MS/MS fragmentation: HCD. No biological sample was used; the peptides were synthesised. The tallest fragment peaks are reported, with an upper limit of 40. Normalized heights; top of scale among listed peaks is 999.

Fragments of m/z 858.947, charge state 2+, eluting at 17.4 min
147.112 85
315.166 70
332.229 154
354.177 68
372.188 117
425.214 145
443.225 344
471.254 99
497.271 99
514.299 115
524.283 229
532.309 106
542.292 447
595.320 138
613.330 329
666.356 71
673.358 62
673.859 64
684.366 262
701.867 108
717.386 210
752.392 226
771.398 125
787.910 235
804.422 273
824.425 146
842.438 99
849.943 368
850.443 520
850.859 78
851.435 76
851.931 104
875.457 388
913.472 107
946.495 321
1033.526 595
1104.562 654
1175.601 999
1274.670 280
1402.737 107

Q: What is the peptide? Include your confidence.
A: AAATGAVAASAASGQAEGKK (0.99)

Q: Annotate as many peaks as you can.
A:
147.112 → y1
332.229 → y3
532.309 → y5
717.386 → y7
804.422 → y8
875.457 → y9
946.495 → y10
1033.526 → y11
1104.562 → y12
1175.601 → y13
1274.670 → y14
673.358 → y15 2+
1402.737 → y16
701.867 → y16 2+
752.392 → y17 2+
787.910 → y18 2+
315.166 → b4
372.188 → b5
443.225 → b6
542.292 → b7
613.330 → b8
684.366 → b9
771.398 → b10
842.438 → b11
913.472 → b12
514.299 → y5-H2O
354.177 → b5-H2O
425.214 → b6-H2O
524.283 → b7-H2O
595.320 → b8-H2O
666.356 → b9-H2O
824.425 → b11-H2O
849.943 → p-H2O 2+
673.859 → y15 2+ iso1
850.443 → p-H2O 2+ iso1

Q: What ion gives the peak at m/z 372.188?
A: It is b5 at m/z 372.188: the first 5 residues (AAATG), charge 1+.